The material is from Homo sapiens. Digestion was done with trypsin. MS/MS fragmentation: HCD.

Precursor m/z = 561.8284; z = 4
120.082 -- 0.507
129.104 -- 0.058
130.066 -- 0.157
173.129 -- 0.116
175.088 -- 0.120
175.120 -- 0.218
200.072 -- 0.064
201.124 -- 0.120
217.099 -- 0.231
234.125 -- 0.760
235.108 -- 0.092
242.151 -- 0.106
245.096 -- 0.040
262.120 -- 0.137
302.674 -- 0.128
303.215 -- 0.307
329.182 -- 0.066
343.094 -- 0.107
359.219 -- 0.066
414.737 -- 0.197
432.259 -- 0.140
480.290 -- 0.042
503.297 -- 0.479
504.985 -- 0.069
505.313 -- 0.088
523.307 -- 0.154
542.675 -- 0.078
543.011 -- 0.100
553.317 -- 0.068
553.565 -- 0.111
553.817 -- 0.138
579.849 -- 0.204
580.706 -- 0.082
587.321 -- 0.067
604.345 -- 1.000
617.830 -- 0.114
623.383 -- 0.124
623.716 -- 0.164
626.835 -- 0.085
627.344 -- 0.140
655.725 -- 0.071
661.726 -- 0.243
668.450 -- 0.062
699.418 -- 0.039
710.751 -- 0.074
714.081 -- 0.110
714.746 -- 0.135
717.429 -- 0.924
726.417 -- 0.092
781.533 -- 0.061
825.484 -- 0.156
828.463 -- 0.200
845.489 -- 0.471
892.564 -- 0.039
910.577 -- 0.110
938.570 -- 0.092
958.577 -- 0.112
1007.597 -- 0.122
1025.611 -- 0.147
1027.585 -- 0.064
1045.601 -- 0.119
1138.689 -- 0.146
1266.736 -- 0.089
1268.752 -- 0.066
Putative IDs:
- NFDEILRVVISLQLTAEKR: 0.99
Precursor mass error: +9.2 ppm
Source protein: Peroxiredoxin-6 (PRDX6, P30041)
Location: 156-174
Protein's organism: Homo sapiens
Residues the ladder does not order: E4-I5, R7-V9
Assignments:
F immonium 120.08
int. IS-CO 173.13
y1 175.12
int. IS 201.12
a2 234.13
int. LQ 242.15
b2-NH3 245.10
b2 262.12
y5^2 302.67
y2 303.22
int. SLQ 329.18
y6^2 359.22
y7-NH3^2 414.74
y3 432.26
y4 503.30
y13^3 504.99
y9^2 523.31
y14^3 542.68
y14^3 13C 543.01
y10^2 579.85
y5-NH3 587.32
y5 604.35
y16^3 623.38
y16^3 13C 623.72
y17^3 661.73
y6-H2O 699.42
y18^3 710.75
y6 717.43
y7-NH3 828.46
y7 845.49
y8 958.58
y9-H2O 1027.59
y9 1045.60